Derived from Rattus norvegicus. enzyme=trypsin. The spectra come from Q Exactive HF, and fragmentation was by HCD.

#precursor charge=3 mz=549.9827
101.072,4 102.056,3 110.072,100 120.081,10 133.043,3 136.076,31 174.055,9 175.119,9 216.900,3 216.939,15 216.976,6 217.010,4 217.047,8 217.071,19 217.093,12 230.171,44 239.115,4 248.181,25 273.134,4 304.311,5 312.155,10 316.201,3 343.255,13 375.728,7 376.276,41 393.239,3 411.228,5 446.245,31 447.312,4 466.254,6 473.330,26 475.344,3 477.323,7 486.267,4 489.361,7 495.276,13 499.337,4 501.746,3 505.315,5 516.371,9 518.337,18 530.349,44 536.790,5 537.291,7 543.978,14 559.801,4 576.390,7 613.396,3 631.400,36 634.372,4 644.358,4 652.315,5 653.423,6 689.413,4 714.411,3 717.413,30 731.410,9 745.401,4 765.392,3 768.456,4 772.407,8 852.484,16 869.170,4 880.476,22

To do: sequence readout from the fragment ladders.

From precursor m/z 549.9827 and charge 3+, the neutral mass comes to 1646.926 Da.

y series (read from the C-terminus; start 19.018, water plus a proton):
y1 376.276: +357.258 = K(+229.16)
y2 473.330: +97.054 = P
y3 530.349: +57.019 = G
y4 631.400: +101.051 = T
y5 768.456: +137.056 = H
The gap from the last y ion to the whole peptide (MH+) is 879.48, which corresponds to an unresolved gap

b ions in order from the N-terminus, measured from a proton (1.007):
b1 343.255: +342.248 = L/I with the terminal +229.16
b? 499.337: +156.082 = a gap, perhaps R, or G + V
b? 717.413: +218.076 = a gap, perhaps A + M(+15.99), or M + S
b? 880.476: +163.063 = Y

These steps get as far as (+229.16)-L{156.082}{218.076}YHTGPK(+229.16), leaving the gaps open. Read L as L or I.

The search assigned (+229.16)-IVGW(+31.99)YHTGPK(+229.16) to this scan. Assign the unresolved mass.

- VG: calculated 156.090, observed 156.082
- W(+31.99): calculated 218.069, observed 218.076
Its calculated mass is 1646.919 Da, and the precursor gives 1646.926.

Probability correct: 0.90
Peaks accounted for: 110.072 -> Imm-H, 230.171 -> tag ion, 530.349 -> y3, 376.276 -> y1, 631.400 -> y4, 136.076 -> Imm-Y, 717.413 -> b4, 473.330 -> y2, 880.476 -> b5, 852.484 -> a5, 543.978 -> parent-H2O³⁺, 343.255 -> b1, 375.728 -> y5-H2O²⁺, 689.413 -> a4, 499.337 -> b3, 768.456 -> y5, 559.801 -> b7²⁺, 239.115 -> internal HT, 613.396 -> y4-H2O, 316.201 -> y4²⁺